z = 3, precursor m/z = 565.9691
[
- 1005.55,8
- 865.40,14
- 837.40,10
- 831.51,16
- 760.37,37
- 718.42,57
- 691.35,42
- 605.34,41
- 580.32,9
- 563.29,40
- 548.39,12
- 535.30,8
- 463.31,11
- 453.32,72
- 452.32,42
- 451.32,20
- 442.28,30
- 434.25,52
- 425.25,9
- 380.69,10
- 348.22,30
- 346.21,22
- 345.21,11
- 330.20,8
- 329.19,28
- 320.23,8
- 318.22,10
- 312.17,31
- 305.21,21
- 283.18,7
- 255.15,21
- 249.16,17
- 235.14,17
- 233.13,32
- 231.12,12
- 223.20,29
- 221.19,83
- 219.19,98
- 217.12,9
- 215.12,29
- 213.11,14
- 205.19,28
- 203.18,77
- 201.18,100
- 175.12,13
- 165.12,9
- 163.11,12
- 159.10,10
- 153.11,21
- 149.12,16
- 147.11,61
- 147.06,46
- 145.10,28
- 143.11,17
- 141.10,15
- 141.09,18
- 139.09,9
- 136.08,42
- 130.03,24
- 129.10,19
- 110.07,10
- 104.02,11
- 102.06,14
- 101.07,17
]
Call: [iTRAQ8plex]-EEQC[Propionamide]ILYLGPR
Certainty: 0.90
Elemental formula: C68[13C]7H122N19[15N]O22S; Monoisotopic mass: 1694.8968 Da; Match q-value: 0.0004; Organism: Capra hircus; Measured neutral mass: 1694.885 Da; Order taken from the database: G9-P10
Labelled peaks: 101.07 imm(Q), 102.06 imm(E), 136.08 imm(Y), 175.12 y1, 255.15 y2-17, 312.17 y3-17, 329.19 y3, 425.25 y4-17, 434.25 b1, 442.28 y4, 535.30 a2, 563.29 b2, 605.34 y5, 691.35 b3, 718.42 y6, 831.51 y7, 837.40 a4, 865.40 b4, 1005.55 y8

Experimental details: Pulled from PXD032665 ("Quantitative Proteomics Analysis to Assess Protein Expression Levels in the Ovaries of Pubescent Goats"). Organism: Capra hircus. The sample: strain: Anhui white goat; material: ovary; itraq mix: prepubertal and pubertal ovaries. For digestion, trypsin was used. Analysis was carried out on Q Exactive HF.